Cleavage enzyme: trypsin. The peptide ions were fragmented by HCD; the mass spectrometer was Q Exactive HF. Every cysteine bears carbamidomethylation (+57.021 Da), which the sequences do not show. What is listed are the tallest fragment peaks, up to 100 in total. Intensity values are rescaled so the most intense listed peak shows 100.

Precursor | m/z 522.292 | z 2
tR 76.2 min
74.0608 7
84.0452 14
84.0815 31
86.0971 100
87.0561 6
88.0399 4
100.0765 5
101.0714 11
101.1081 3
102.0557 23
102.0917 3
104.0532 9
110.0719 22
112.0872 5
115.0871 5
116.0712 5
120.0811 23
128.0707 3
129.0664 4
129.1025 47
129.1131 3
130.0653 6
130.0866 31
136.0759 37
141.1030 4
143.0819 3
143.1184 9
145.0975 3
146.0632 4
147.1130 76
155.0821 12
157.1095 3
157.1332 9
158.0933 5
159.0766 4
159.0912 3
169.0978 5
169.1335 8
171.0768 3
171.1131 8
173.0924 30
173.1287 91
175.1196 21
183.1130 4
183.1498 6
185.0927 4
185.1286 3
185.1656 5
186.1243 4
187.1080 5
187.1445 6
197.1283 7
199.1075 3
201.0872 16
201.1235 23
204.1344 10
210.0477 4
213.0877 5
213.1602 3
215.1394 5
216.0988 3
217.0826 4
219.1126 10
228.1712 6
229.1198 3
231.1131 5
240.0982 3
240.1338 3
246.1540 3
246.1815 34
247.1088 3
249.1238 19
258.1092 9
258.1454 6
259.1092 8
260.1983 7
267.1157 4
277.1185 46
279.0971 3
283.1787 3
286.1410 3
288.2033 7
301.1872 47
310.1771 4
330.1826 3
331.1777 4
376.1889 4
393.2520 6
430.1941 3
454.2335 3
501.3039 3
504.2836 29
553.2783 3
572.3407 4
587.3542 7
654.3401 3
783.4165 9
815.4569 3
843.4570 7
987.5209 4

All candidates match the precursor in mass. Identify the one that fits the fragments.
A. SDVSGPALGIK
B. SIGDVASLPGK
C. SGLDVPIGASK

B, i.e. SIGDVASLPGK. For the b and y ions, the match counts are 2 for A, 8 for B and 3 for C.

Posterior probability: 0.99
What each peak is: 84.0815 [imm. K-NH3]; 86.0971 [imm. L/I]; 88.0399 [imm. D]; 101.1081 [imm. K]; 129.1025 [y1-H2O]; 130.0866 [y1-NH3]; 147.1130 [y1]; 173.1287 [a2]; 183.1130 [b2-H2O]; 186.1243 [y2-H2O]; 187.1080 [y2-NH3]; 201.1235 [b2]; 204.1344 [y2]; 240.1338 [b3-H2O]; 258.1454 [b3]; 283.1787 [y3-H2O]; 286.1410 [internal IGD]; 301.1872 [y3]; 454.2335 [b5-H2O]; 501.3039 [y5]; 572.3407 [y6]; 843.4570 [y9]